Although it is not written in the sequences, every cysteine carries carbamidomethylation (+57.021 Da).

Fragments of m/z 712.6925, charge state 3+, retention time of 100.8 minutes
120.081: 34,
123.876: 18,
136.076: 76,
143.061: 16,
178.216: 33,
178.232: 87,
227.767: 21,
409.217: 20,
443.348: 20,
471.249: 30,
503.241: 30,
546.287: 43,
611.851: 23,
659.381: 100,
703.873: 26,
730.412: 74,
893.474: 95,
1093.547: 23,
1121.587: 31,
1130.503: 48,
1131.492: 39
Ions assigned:
546.287: y4
659.381: y5 +I
730.412: y6 +A
893.474: y7 +Y
1121.587: y9 +DI
1130.503: b11
471.249: int. EDLI
136.076: immonium Y
Best hit: GAGDEDLIMLDIYAIEELR
Estimated probability: 0.90
Alternative assignments: none
Mass error: +4.7 ppm | Cleavages seen: 6 of 18 | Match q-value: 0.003 | Source protein: Alanine--tRNA ligase, cytoplasmic (Aars1, Q8BGQ7) | Position in protein: 456-474 | Observed mass: 2135.056 Da

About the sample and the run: Taxonomy: Mus musculus. The protease used was trypsin. Instrument used: Orbitrap Fusion Lumos. Fragmentation used: HCD.